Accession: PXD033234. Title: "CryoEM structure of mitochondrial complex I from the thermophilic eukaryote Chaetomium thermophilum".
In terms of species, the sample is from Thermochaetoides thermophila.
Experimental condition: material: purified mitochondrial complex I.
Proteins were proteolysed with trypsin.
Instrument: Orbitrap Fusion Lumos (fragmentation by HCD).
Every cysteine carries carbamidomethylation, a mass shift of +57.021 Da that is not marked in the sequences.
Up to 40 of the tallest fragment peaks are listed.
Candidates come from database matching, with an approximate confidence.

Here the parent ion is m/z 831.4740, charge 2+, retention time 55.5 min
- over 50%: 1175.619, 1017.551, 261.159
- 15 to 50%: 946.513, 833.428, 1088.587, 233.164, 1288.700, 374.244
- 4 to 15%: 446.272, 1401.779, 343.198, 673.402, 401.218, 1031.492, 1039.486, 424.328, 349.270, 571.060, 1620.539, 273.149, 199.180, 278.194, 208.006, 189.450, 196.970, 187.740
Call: LFLLSAALCNLATVR, probability 0.99
Calculated monoisotopic mass: 1660.9334 Da
Intensity explained: 83%
Bond coverage: 9 of 14
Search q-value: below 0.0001
Fragment matches: [(233.164, "a2"), (261.159, "b2"), (343.198, "int(LSAA)"), (374.244, "b3"), (446.272, "y4"), (673.402, "y6"), (833.428, "y7"), (946.513, "y8"), (1017.551, "y9"), (1088.587, "y10"), (1175.619, "y11"), (1288.700, "y12"), (1401.779, "y13")]